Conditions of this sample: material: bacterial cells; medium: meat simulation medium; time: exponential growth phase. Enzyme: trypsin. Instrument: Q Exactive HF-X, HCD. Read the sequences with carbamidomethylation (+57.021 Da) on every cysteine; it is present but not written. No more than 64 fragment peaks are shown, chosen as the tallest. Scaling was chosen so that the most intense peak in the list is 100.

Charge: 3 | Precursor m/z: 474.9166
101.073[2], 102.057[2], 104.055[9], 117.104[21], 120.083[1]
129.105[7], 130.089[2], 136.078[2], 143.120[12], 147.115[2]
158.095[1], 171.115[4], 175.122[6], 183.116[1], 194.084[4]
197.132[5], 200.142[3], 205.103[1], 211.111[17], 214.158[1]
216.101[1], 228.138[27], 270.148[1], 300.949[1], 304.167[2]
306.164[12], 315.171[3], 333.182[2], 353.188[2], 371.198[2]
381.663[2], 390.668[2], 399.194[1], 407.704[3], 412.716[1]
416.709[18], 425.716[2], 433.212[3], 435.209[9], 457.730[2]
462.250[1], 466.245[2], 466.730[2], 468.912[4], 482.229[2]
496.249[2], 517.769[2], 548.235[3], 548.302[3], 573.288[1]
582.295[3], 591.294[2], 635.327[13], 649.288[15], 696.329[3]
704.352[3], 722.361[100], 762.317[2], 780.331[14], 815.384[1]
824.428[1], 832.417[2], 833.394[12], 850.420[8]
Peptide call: QLEEVKAEYGEK [90%]
Chemical formula: C62H99N15O23; Theoretical neutral mass: 1421.7038 Da; Precursor mass error: +16.9 ppm; Matched intensity: 11%; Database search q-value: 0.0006; From protein: Putative hemin transport system permease protein HrtB (BTBSAS_10223, A0A1D2KZ04); Residues: 74-85; Protein's organism: Brochothrix thermosphacta; Precursor neutral mass: 1421.728 Da
Marked peaks: a1 (101.073), imm(E) (102.057), y1-H2O (129.105), y1-NH3 (130.089), imm(Y) (136.078), y1 (147.115), a2 (214.158), y3-H2O (315.171), y3 (333.182), b3-H2O (353.188), b3 (371.198), y7++ (412.716), y8++ (462.250), parent-H2O+++ (468.912), b4-H2O (482.229), y4 (496.249), y9-H2O++ (517.769), y10++ (591.294), y6 (696.329), y7 (824.428)
Looks chimeric with: VQSSIEMR, charge 2, m/z 475.25; its peaks: y1 (175.122), b2 (228.138), y2 (306.164), y3 (435.209), y5 (635.327), y6 (722.361), y7 (850.420)